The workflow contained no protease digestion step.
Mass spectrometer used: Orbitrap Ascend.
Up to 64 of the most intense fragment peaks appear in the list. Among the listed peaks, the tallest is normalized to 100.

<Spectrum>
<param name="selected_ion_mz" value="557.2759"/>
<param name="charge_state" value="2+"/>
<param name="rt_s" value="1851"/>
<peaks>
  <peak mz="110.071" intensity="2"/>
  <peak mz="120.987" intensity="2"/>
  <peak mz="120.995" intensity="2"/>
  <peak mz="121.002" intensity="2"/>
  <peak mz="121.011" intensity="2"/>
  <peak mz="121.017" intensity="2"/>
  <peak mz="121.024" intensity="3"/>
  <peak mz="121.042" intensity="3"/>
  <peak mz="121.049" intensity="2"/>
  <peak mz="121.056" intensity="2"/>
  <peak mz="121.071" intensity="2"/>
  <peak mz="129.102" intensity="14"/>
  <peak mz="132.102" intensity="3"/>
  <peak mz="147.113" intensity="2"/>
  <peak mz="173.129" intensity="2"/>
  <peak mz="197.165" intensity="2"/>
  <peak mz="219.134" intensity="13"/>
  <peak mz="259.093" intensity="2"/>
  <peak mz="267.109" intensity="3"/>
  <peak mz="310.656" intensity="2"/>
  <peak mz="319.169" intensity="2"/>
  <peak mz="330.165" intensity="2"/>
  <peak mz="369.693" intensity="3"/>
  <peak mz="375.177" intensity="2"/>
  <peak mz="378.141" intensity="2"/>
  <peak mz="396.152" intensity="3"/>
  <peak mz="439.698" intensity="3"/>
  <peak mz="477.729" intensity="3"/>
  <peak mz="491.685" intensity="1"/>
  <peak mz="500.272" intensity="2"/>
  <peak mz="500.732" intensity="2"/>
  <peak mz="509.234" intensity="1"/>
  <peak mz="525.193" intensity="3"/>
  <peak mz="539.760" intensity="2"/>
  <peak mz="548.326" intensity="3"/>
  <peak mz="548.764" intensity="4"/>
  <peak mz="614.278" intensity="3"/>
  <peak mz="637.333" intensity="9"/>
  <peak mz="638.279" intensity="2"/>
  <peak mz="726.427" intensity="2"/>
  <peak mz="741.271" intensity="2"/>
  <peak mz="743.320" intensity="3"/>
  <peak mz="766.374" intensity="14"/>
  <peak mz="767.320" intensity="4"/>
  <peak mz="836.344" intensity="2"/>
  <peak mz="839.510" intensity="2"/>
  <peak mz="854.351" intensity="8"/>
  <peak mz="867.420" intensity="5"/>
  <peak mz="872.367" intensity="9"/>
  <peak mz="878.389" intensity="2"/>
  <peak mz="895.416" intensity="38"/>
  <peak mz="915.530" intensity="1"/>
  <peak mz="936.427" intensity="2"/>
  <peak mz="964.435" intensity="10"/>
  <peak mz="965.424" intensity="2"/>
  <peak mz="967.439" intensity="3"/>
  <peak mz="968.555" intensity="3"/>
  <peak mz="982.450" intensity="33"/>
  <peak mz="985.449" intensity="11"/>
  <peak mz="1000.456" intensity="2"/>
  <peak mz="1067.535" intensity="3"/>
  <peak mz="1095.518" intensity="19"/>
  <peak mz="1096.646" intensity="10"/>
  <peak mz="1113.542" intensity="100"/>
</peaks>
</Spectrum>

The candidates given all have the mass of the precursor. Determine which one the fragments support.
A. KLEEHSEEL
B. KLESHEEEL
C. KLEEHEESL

Candidate C. Ion matches (b and y): 9 for A, 5 for B and 12 for C.

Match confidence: almost certain, 99%
Peaks accounted for: 110.071 = imm(H) | 132.102 = y1 | 219.134 = y2 | 259.093 = internal EE | 267.109 = internal EH | 310.656 = b5-NH3++ | 319.169 = b5++ | 330.165 = y3-H2O | 375.177 = b6-NH3++ | 378.141 = internal EEH-H2O | 396.152 = internal EEH | 439.698 = b7-NH3++ | 500.272 = b4 | 509.234 = internal LEEH | 525.193 = internal EEHE | 548.764 = precursor-NH3++ | 614.278 = y5 | 637.333 = b5 | 743.320 = y6 | 766.374 = b6 | 854.351 = y7-H2O | 867.420 = a7 | 872.367 = y7 | 878.389 = b7-NH3 | 895.416 = b7 | 964.435 = b8-H2O | 965.424 = b8-NH3 | 967.439 = y8-H2O | 982.450 = b8 | 985.449 = y8 | 1113.542 = precursor